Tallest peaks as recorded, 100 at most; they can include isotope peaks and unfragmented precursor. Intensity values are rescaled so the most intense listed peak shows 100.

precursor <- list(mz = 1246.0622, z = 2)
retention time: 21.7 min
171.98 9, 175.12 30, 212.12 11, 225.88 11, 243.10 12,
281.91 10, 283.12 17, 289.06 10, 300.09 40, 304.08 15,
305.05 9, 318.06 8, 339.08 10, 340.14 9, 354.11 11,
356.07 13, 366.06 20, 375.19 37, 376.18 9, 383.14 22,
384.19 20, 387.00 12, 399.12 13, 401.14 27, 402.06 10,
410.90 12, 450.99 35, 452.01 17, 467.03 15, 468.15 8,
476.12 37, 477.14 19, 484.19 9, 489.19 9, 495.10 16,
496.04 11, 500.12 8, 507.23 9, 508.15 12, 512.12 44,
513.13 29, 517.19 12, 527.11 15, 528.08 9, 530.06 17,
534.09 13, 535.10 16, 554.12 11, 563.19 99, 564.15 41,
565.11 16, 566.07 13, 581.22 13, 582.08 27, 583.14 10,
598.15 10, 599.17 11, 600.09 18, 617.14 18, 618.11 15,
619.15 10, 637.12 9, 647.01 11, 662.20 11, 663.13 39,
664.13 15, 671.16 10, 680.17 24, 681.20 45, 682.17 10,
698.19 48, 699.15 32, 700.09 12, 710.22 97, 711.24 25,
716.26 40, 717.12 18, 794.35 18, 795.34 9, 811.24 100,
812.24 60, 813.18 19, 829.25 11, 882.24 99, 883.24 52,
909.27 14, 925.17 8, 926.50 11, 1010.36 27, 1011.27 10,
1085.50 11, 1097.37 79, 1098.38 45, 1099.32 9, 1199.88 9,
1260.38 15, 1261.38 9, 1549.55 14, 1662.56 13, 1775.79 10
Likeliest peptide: GNQTESVINC[Carbamidomethyl]QYSQATFSTAER (confident, 99%)
Mods: carbamidomethylation on C10
Formula: C102H159N31O40S
Monoisotopic mass: 2490.1081 Da
Precursor error: +0.7 ppm
Intensity explained: 60%
Backbone bonds with an ion: 18 of 21
Fragment annotation:
175.12	y1
304.08	y2
375.19	y3
476.12	y4
563.19	y5
710.22	y6
811.24	y7
882.24	y8
1010.36	y9
1097.37	y10
1260.38	y11
1662.56	y14
1775.79	y15
171.98	b2
300.09	b3
401.14	b4
530.06	b5
617.14	b6
716.26	b7
829.25	b8
794.35	y7-NH3
281.91	b3-H2O
283.12	b3-NH3
383.14	b4-H2O
512.12	b5-H2O
599.17	b6-H2O
600.09	b6-NH3
698.19	b7-H2O
1085.50	b10-H2O
376.18	y3 isotope
402.06	b4 isotope
564.15	y5 isotope
711.24	y6 isotope
717.12	b7 isotope
795.34	y7-NH3 isotope
812.24	y7 isotope
883.24	y8 isotope
1011.27	y9 isotope
1098.38	y10 isotope
1261.38	y11 isotope

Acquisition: Species listed for the study: Drosophila melanogaster and Homo sapiens. The sample: strain: S2. The peptides come from proteins digested with trypsin. Source instrument: Orbitrap Fusion. The fragment scans are low resolution (about ±0.5 m/z).